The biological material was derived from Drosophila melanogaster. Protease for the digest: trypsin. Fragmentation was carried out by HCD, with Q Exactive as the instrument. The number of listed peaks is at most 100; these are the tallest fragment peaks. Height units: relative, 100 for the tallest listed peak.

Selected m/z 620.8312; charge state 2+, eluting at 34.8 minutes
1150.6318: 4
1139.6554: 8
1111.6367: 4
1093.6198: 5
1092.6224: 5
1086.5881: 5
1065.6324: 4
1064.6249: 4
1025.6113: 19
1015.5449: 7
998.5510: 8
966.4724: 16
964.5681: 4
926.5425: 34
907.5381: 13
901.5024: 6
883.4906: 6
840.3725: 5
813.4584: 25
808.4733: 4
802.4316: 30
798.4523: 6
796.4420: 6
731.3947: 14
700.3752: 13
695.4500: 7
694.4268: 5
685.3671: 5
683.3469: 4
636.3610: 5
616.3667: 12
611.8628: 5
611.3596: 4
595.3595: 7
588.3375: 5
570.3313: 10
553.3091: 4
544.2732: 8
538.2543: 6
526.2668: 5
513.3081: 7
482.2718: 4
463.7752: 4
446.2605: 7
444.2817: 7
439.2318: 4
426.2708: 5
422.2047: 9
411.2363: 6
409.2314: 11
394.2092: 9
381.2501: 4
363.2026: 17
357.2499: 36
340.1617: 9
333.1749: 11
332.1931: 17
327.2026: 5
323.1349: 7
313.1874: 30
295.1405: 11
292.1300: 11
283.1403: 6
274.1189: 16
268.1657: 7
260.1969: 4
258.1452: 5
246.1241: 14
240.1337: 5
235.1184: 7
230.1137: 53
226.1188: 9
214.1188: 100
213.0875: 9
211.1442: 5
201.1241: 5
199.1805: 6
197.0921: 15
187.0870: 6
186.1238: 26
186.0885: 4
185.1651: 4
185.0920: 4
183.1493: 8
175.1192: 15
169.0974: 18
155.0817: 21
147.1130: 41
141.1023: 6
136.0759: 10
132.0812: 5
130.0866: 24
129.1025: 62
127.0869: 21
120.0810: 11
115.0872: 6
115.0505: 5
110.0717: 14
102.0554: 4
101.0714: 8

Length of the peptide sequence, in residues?
A total of 13 residues.

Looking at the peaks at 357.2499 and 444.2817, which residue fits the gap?
For a gap of 87.0318, the match is serine (S), with residue mass 87.0320.

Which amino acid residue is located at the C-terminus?
K, lysine.

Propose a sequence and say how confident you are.
1. GPANVAN(deam)TASPLK (0.99)

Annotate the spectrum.
127.0869 = a_2, 129.1025 = y_1-H2O, 130.0866 = y_1-NH3, 147.1130 = y_1, 155.0817 = b_2, 226.1188 = b_3, 260.1969 = y_2, 283.1403 = internal PAN, 323.1349 = b_4-NH3, 340.1617 = b_4, 357.2499 = y_3, 411.2363 = a_5, 422.2047 = b_5-NH3, 426.2708 = y_4-H2O, 439.2318 = b_5, 444.2817 = y_4, 616.3667 = y_6, 731.3947 = y_7, 802.4316 = y_8, 883.4906 = y_9-H2O, 901.5024 = y_9, 1015.5449 = y_10, 1086.5881 = y_11

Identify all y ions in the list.
y1, y2, y3, y4, y6, y7, y8, y9, y10 and y11.

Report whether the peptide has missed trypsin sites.
Missed sites: 0.